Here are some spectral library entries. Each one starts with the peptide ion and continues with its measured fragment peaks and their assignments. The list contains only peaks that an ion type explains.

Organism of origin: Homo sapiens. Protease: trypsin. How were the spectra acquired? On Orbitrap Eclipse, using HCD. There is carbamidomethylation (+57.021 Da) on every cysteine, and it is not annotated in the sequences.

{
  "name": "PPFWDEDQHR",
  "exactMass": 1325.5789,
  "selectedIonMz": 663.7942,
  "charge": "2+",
  "mz": [120.080, 159.091, 167.117, 175.118, 195.112, 312.177, 342.180, 440.235, 493.208, 493.711, 546.236, 555.261, 566.741, 567.244, 567.746, 606.760, 615.268, 615.770, 616.271, 643.282, 655.287, 655.788, 656.288, 684.304, 799.331, 887.353, 985.411, 1132.479, 1133.481, 1134.482, 1152.479, 1229.533, 1326.587],
  "intensity": [0.382, 0.276, 0.119, 0.673, 0.140, 0.169, 0.221, 0.797, 0.093, 0.107, 0.077, 0.219, 0.169, 0.185, 0.195, 0.092, 0.632, 0.951, 1.000, 0.154, 0.133, 0.197, 0.205, 0.484, 0.700, 0.172, 0.884, 0.523, 0.557, 0.558, 0.071, 0.625, 0.153],
  "annotation": ["immonium F", "immonium W", "a2", "y1", "b2", "y2", "b3", "y3", "y7 2+", "y7 2+ 13C", "internal PFWD", "y4", "y8 2+", "y8 2+ 13C", "y8 2+ 13C2", "y9-NH3 2+", "y9 2+", "y9 2+ 13C", "y9 2+ 13C2", "b5", "precursor-NH3 2+", "precursor-NH3 2+ 13C", "precursor-NH3 2+ 13C2", "y5", "y6", "b7", "y7", "y8", "y8 13C", "y8 13C2", "b9", "y9", "precursor"]
}
Confidence: very strong

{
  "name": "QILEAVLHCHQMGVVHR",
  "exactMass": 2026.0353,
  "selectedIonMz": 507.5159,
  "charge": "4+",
  "mz": [175.119, 214.156, 225.124, 242.150, 312.178, 411.244, 503.265, 510.319, 515.262, 537.301, 562.266, 567.336, 630.796, 636.375, 687.342, 698.372, 736.873, 772.392, 826.437],
  "intensity": [0.322, 0.288, 0.253, 1.000, 0.165, 0.207, 0.176, 0.119, 0.210, 0.295, 0.197, 0.542, 0.347, 0.136, 0.303, 0.324, 0.131, 0.308, 0.119],
  "annotation": ["y1", "a2", "b2-NH3", "b2", "y2", "y3", "precursor-NH3 4+", "y4", "y13 3+", "b5-H2O", "y9 2+", "y5", "y10 2+", "b6-H2O", "y11 2+", "y6", "y12 2+", "y13 2+", "y7"]
}
Confidence: very strong